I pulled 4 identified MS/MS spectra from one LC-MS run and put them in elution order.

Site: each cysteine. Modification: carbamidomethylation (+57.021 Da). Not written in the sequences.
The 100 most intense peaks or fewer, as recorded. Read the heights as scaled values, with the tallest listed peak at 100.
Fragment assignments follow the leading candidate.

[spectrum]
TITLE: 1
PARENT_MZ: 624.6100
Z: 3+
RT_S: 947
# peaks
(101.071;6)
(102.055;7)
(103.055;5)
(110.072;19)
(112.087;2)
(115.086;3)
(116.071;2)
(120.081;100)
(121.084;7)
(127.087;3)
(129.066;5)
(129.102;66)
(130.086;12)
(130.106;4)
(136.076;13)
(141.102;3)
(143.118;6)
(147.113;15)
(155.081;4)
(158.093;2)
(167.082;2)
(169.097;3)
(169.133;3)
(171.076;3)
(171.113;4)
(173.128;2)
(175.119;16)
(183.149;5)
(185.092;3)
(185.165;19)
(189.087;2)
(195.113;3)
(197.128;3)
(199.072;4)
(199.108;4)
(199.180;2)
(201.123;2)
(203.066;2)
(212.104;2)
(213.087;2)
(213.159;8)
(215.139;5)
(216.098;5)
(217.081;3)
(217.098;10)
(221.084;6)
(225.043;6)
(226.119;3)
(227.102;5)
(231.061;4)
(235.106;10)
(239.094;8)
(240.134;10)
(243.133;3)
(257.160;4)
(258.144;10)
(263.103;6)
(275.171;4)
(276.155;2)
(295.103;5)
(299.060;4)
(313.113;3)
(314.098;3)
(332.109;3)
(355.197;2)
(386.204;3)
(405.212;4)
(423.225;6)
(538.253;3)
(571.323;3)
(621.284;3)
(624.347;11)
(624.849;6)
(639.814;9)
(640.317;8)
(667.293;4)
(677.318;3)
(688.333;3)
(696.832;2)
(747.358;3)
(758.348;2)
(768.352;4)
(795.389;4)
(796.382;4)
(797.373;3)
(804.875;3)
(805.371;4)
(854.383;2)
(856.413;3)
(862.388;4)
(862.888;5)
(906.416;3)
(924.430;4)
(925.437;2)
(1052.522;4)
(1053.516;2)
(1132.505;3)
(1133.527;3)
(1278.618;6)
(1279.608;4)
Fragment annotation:
147.113: y1+
276.155: y2+
423.225: y3+
538.253: y4+
667.293: y5+
795.389: y6+
924.430: y7+
1052.522: y8+
1278.618: y10+
639.814: y10++
696.832: y11++
747.358: y12++
804.875: y13++
862.388: y14++
263.103: b2+
129.102: y1-H2O+
130.086: y1-NH3+
258.144: y2-H2O+
405.212: y3-H2O+
906.416: y7-H2O+
235.106: a2+
314.098: int. DDT-H2O
332.109: int. DDT
355.197: int. PEK
102.055: Imm-E
120.081: Imm-F
121.084: Imm-F iso1
130.106: y1-H2O+ iso1
640.317: y10++ iso1
805.371: y13++ iso1
862.888: y14++ iso1
925.437: y7+ iso1
1053.516: y8+ iso1
Best candidate: FDDTNPEKEKEDFEK with an M+1 precursor - 85% or FDDTN(deam)PEKEKEDFEK - 5%
The extra dalton could be deamidation or an isotope peak.
Source protein: Bifunctional glutamate/proline--tRNA ligase (EPRS1, P07814)
Residues whose order the peaks leave open: P6-E7

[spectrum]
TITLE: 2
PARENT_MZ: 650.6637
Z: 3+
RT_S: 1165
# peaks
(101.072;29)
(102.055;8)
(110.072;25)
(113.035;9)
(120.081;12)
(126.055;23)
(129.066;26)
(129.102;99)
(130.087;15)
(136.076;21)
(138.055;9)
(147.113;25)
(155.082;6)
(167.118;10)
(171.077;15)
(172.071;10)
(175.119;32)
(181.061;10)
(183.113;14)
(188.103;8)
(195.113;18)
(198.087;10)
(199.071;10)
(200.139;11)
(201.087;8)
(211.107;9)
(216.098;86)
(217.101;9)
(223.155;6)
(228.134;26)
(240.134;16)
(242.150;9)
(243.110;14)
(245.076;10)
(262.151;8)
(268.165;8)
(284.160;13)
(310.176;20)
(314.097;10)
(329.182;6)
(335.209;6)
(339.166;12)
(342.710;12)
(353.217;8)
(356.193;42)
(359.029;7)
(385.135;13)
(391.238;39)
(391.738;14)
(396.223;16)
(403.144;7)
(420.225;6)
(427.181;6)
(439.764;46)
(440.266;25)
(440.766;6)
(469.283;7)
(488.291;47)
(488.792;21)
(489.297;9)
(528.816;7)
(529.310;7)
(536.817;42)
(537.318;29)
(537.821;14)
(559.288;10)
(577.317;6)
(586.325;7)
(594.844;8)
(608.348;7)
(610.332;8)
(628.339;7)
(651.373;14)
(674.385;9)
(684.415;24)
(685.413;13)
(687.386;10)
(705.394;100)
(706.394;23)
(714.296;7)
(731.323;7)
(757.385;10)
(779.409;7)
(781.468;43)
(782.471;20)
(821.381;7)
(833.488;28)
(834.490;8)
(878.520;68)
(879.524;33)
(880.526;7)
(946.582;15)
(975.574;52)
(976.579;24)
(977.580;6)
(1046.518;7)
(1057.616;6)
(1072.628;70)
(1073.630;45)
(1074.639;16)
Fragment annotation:
175.119: y1+
684.415: y6+
342.710: y6++
781.468: y7+
391.238: y7++
878.520: y8+
439.764: y8++
975.574: y9+
488.291: y9++
1072.628: y10+
536.817: y10++
610.332: y11++
216.098: b2+
329.182: b3+
731.323: b7+
198.087: b2-H2O+
199.071: b2-NH3+
427.181: b4-NH3+
714.296: b7-NH3+
188.103: a2+
403.144: int. DESA
420.225: int. PPPQ
101.072: Imm-Q
102.055: Imm-E
217.101: b2+ iso1
391.738: y7++ iso1
440.266: y8++ iso1
440.766: y8++ iso2
488.792: y9++ iso1
489.297: y9++ iso2
537.318: y10++ iso1
537.821: y10++ iso2
685.413: y6+ iso1
782.471: y7+ iso1
879.524: y8+ iso1
880.526: y8+ iso2
976.579: y9+ iso1
977.580: y9+ iso2
1073.630: y10+ iso1
1074.639: y10+ iso2
Best candidate: TNIDESAM(ox)PPPPPQGVKR - 99%
Source protein: Double-strand-break repair protein rad21 homolog (RAD21, O60216)
Residues whose order the peaks leave open: T1-N2, D4-A7, P13-K17

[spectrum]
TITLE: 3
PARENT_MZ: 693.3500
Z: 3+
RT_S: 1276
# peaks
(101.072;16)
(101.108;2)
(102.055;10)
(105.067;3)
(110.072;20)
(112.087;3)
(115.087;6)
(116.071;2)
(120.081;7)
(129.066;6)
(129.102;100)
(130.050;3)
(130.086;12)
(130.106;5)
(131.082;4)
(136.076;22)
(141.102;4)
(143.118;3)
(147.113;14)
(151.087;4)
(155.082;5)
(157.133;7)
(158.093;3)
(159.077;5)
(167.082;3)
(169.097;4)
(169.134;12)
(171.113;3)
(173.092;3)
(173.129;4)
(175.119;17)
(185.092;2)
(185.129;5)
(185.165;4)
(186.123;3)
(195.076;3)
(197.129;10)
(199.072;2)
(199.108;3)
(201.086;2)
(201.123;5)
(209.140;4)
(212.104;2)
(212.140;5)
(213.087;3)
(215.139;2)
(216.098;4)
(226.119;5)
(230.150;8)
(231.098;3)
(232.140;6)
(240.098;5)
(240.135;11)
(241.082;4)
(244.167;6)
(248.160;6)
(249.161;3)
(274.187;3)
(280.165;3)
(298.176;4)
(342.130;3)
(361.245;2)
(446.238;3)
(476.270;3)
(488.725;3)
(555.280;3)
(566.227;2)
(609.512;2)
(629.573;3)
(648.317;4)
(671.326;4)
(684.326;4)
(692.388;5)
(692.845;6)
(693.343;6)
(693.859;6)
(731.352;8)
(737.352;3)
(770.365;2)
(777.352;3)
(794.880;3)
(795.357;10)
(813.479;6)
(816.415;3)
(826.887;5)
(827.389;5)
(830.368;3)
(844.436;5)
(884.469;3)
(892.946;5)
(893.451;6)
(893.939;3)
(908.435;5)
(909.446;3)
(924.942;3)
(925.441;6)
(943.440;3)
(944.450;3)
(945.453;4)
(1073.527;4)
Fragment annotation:
147.113: y1+
248.160: y2+
361.245: y3+
476.270: y4+
795.357: y7+
908.435: y8+
826.887: y14++
924.942: y16++
230.150: b2+
129.102: y1-H2O+
130.086: y1-NH3+
116.071: y2-NH3++
731.352: y7-CH4SO+
777.352: y7-H2O+
844.436: y8-CH4SO+
892.946: y16-CH4SO++
212.140: b2-H2O+
101.108: a1+
101.072: Imm-Q
102.055: Imm-E
130.106: y1-H2O+ iso1
827.389: y14++ iso1
893.451: y16-CH4SO++ iso1
909.446: y8+ iso1
925.441: y16++ iso1
Best candidate: KTPVTEQEEKLGM(ox)DDLTK - 90%
Source protein: Sister chromatid cohesion protein PDS5 homolog B (PDS5B, Q9NTI5)
Residues whose order the peaks leave open: K1-T2, P3-V4, T5-K10, G12-D14

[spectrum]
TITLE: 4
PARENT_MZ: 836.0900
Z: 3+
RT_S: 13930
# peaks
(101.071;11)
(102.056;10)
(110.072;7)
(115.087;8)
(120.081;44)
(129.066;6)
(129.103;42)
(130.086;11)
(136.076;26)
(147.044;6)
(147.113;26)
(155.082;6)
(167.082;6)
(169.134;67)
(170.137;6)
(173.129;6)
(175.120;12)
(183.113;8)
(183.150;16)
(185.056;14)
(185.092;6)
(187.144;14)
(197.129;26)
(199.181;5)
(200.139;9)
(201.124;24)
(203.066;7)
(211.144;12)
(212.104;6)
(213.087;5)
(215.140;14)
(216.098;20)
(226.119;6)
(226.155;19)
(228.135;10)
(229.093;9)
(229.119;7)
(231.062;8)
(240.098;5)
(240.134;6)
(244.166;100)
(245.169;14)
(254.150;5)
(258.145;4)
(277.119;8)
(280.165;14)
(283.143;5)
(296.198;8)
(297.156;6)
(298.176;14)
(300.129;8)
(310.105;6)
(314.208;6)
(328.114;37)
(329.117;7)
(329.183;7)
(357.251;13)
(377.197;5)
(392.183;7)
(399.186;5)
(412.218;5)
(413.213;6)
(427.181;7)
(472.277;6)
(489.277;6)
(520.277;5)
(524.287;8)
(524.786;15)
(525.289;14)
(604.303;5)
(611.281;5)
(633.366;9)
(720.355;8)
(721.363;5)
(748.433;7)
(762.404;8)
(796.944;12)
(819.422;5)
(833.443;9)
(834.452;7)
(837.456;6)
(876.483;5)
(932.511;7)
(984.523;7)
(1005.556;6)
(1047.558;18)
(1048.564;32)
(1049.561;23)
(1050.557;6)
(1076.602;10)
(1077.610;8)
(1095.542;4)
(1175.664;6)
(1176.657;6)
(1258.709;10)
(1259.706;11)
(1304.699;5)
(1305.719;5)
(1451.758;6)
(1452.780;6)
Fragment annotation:
147.113: y1+
244.166: y2+
357.251: y3+
472.277: y4+
748.433: y6+
1005.556: y8+
1076.602: y9+
1175.664: y10+
1304.699: y11+
1451.758: y12+
932.511: y16++
231.062: b2+
328.114: b3+
427.181: b4+
129.103: y1-H2O+
130.086: y1-NH3+
226.155: y2-H2O+
310.105: b3-H2O+
203.066: a2+
399.186: a4+
280.165: int. PVT-H2O
298.176: int. PVT
300.129: int. NNA
329.183: int. TNL
392.183: int. YLD
412.218: int. PVTN
413.213: int. LNNA
520.277: int. KYLD
102.056: Imm-E
120.081: Imm-F
136.076: Imm-Y
245.169: y2+ iso1
329.117: b3+ iso1
1077.610: y9+ iso1
Best candidate: DDPVTNLNNAFEVAEKYLDIPK with an M+1 precursor - 90%
Source protein: Alpha-actinin-4 (ACTN4, O43707)
Residues whose order the peaks leave open: T5-N6, L7-A10, E15-K16, Y17-L18

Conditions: In terms of species, the sample is from Homo sapiens. Recorded for this sample: material: peripheral blood mononuclear cells; treatment: untreated control; extract: nuclear proteins; method: Q Exactive LC-MS/MS. Cleavage enzyme: trypsin. Fragmentation was carried out by HCD.